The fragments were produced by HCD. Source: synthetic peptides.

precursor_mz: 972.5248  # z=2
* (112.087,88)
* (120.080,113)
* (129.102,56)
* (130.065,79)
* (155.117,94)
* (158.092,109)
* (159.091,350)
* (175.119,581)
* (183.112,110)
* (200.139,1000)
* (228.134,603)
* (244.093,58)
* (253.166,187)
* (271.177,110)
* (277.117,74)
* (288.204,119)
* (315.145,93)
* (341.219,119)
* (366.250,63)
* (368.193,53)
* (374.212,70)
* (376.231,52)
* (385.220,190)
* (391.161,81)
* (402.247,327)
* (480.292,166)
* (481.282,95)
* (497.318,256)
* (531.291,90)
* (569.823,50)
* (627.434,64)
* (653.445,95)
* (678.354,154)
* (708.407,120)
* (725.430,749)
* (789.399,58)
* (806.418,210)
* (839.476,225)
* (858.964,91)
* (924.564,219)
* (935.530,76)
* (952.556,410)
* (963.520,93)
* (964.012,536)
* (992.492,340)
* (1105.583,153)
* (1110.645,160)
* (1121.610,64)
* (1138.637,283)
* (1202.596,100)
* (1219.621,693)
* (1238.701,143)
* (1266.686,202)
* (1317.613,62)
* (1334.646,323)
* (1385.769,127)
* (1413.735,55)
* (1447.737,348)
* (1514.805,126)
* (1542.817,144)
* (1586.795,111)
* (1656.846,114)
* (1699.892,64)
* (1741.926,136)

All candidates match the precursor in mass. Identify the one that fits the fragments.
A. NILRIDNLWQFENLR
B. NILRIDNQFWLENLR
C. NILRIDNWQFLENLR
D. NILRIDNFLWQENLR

Answer: A

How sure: high, 99%
Fragment ions: 112.087 -> R-NH3 immonium; 120.080 -> F immonium; 158.092 -> y1-NH3; 159.091 -> W immonium; 175.119 -> y1; 200.139 -> a2; 228.134 -> b2; 244.093 -> internal EN; 271.177 -> y2-NH3; 277.117 -> internal FE; 288.204 -> y2; 315.145 -> internal WQ; 341.219 -> b3; 385.220 -> y3-NH3; 391.161 -> internal FEN; 402.247 -> y3; 480.292 -> b4-NH3; 497.318 -> b4; 531.291 -> y4; 569.823 -> b9^2; 678.354 -> y5; 708.407 -> b6-NH3; 725.430 -> b6; 789.399 -> y6-NH3; 806.418 -> y6; 839.476 -> b7; 858.964 -> y13^2; 924.564 -> a8; 935.530 -> b8-NH3; 952.556 -> b8; 963.520 -> precursor-H2O^2; 964.012 -> precursor-NH3^2; 992.492 -> y7; 1105.583 -> y8; 1110.645 -> a9; 1121.610 -> b9-NH3; 1138.637 -> b9; 1202.596 -> y9-NH3; 1219.621 -> y9; 1238.701 -> a10; 1266.686 -> b10; 1317.613 -> y10-NH3; 1334.646 -> y10; 1447.737 -> y11; 1514.805 -> a12; 1542.817 -> b12; 1586.795 -> y12-NH3; 1656.846 -> b13; 1699.892 -> y13-NH3